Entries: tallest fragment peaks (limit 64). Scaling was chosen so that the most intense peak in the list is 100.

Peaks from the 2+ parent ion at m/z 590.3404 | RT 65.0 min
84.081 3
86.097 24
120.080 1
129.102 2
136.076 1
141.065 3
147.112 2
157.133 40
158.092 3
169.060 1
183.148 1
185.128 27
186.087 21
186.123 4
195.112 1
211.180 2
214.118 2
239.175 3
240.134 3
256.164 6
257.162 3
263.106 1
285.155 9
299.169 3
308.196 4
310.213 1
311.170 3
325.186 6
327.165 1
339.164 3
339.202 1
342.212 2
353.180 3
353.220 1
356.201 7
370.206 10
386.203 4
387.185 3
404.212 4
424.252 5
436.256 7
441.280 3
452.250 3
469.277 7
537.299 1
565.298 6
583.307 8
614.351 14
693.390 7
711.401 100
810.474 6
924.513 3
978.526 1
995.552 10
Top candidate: AIANVPPIQEK [secure]
Modifications: none | Chemical formula: C53H90N14O16 | Calculated monoisotopic mass: 1178.6659 Da | Precursor error: +0.3 ppm | Cleavages seen: 7 of 10 | Observed mass: 1178.666 Da | Order taken from the database: A1-I2, P7-I8, Q9-E10
Marked peaks:
| m/z | ion |
|---|---|
| 84.081 | imm K-NH3 |
| 86.097 | imm L/I |
| 129.102 | y1-H2O |
| 147.112 | y1 |
| 157.133 | a2 |
| 158.092 | AN-CO internal |
| 185.128 | b2 |
| 186.087 | AN internal |
| 186.123 | NV-CO internal |
| 195.112 | PP internal |
| 214.118 | NV internal |
| 256.164 | b3 |
| 285.155 | ANV internal |
| 299.169 | y5-NH3^2+ |
| 308.196 | PPI internal |
| 311.170 | NVP internal |
| 339.202 | PIQ internal |
| 342.212 | a4 |
| 353.180 | b4-NH3 |
| 356.201 | y6^2+ |
| 370.206 | b4 |
| 386.203 | y3-H2O |
| 387.185 | y3-NH3 |
| 404.212 | y3 |
| 436.256 | PPIQ internal |
| 441.280 | a5 |
| 452.250 | b5-NH3 |
| 469.277 | b5 |
| 565.298 | PPIQE internal |
| 614.351 | y5 |
| 693.390 | y6-H2O |
| 711.401 | y6 |
| 810.474 | y7 |
| 924.513 | y8 |
| 978.526 | y9-NH3 |
| 995.552 | y9 |

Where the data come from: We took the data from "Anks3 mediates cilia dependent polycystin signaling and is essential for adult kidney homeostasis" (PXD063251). The sample derives from Mus musculus. Conditions of this sample: strain: Pkd1 flox/flox; Pax8rtTA; TetOCre; material: primary kidney cell culture; extract: anti-Anks3 immunoprecipitate, 75 kDa gel band. Protein cleavage by trypsin. The data come from Q Exactive Plus.